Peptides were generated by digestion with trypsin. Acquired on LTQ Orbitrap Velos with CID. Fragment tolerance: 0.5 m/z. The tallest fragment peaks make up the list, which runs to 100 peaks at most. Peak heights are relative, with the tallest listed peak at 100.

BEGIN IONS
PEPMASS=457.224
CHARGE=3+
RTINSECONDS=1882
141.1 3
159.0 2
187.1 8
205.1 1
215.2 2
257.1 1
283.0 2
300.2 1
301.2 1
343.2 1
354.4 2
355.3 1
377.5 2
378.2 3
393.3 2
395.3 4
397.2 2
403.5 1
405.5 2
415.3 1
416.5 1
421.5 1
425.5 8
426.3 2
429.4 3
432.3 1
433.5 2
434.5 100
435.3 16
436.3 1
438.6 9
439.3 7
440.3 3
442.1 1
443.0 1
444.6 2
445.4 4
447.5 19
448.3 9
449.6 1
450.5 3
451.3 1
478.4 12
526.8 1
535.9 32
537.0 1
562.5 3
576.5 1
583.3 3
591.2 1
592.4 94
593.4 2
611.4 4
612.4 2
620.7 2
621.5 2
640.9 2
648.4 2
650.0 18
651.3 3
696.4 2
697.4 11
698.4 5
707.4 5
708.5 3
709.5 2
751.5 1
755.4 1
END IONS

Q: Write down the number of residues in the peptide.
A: The peptide has 13 residues.

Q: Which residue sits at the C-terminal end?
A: Lysine [K].

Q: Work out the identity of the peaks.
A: 478.4 y9(2+), 535.9 y10(2+) +D, 592.4 y11(2+) +I, 650.0 y12(2+) +D, 187.1 b2 +AD

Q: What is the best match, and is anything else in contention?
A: ADIDGLHSEEGVK
Confidence in the match: 0.99

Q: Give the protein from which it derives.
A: Peptidase, M20D family (CD630_32210, Q17ZW3), residues 71 to 83.